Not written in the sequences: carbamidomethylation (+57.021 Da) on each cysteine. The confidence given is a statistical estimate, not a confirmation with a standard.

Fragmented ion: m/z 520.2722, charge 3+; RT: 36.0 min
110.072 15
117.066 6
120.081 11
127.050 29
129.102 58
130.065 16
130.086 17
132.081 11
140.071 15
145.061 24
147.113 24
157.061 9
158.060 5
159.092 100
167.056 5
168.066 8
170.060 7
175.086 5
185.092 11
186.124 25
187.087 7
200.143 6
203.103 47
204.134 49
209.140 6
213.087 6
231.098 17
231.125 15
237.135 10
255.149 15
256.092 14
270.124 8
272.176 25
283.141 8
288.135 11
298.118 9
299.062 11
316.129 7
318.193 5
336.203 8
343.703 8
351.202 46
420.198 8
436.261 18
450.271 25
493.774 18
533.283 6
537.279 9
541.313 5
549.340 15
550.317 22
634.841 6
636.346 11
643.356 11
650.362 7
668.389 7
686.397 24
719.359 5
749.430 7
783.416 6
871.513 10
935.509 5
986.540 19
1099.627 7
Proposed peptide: [+43.0058]-TEWLDGKHVVFGK
Assignment confidence: 99%
Chemical formula: C72H107N19O20; Calculated mass: 1557.7940 Da; Precursor error: +0.5 ppm; Share of listed intensity explained: 63%; Cleavages seen: 11 of 12; Protein's organism: Homo sapiens
Interpreted peaks:
- 110.07: Imm-H
- 117.07: a1
- 120.08: Imm-F
- 129.10: y1-H2O
- 130.09: y1-NH3
- 145.06: b1
- 147.11: y1
- 159.09: Imm-W
- 186.12: y2-H2O
- 204.13: y2
- 209.14: internal-HV-CO
- 237.14: internal-HV
- 256.09: b2-H2O
- 288.14: internal-EW-CO
- 298.12: internal-EW-H2O
- 316.13: internal-EW
- 336.20: internal-HVV
- 343.70: y6 2+
- 351.20: y3
- 436.26: y8 2+
- 450.27: y4
- 493.77: y9 2+
- 541.31: y10-H2O 2+
- 549.34: y5
- 550.32: y10 2+
- 634.84: y11-NH3 2+
- 643.36: y11 2+
- 686.40: y6
- 871.51: y8
- 986.54: y9
- 1099.63: y10

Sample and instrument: The specimen is from Homo sapiens. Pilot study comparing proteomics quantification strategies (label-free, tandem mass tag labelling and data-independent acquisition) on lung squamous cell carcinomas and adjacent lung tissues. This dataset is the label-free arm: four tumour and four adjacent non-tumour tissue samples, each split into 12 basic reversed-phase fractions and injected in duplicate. Sample conditions: material: lung tissue; clinical group: lung squamous cell carcinoma tumor; method: label-free LC-MS/MS, Q Exactive, basic reversed-phase fractionation; fraction: bRPLC fraction 02. Digestion of the proteins employed trypsin. Fragmented by HCD.